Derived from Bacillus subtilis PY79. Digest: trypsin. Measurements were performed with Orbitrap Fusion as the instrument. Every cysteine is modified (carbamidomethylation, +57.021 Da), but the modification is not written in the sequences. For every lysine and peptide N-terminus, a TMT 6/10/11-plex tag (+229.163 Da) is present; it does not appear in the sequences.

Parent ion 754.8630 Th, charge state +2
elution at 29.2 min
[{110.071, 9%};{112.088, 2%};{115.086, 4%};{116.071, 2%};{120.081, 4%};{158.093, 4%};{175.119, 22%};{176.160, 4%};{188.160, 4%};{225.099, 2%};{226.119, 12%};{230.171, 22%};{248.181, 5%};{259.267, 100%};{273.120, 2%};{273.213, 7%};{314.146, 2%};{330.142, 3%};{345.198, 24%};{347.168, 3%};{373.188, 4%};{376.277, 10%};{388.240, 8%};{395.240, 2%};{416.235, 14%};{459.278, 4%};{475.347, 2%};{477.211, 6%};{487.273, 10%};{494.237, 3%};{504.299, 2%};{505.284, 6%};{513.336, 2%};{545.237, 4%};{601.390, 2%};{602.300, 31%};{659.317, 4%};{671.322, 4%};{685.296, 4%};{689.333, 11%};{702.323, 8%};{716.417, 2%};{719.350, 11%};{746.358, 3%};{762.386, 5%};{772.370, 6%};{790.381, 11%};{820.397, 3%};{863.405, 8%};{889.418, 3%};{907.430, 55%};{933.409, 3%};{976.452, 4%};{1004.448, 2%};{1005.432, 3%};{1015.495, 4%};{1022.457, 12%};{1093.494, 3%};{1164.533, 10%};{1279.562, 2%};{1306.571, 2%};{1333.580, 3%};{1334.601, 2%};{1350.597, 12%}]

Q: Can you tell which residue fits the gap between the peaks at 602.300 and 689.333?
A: The interval measures 87.033 and matches serine (S), residue mass 87.032.

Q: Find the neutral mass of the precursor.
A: It comes to 1507.711 Da, via (m/z − 1.00728) × 2.

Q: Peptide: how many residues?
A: 12 residues long.

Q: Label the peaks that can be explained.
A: R-17 immonium at 112.088, F immonium at 120.081, y1-17 at 158.093, y1 at 175.119, internal-PQ at 226.119, intact tag at 230.171, y2-17 at 273.120, y3-17 at 330.142, b1 at 345.198, y3 at 347.168, internal-PQF at 373.188, a2 at 388.240, b2 at 416.235, a3 at 459.278, y4-17 at 477.211, b3 at 487.273, y4 at 494.237, internal-PQFGD at 545.237, b4 at 602.300, b5-18 at 671.322, b5 at 689.333, y6-17 at 702.323, y6 at 719.350, precursor-17^2 at 746.358, a6 at 762.386, b6-18 at 772.370, b6 at 790.381, y7 at 820.397, y8-18 at 889.418, y8 at 907.430, y9-18 at 1004.448, y9-17 at 1005.432, b8 at 1015.495, y9 at 1022.457, y10 at 1093.494, y11 at 1164.533, b11 at 1334.601

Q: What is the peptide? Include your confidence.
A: DAAN(+0.98)STPQFGDR
Estimated confidence: near certain, 99%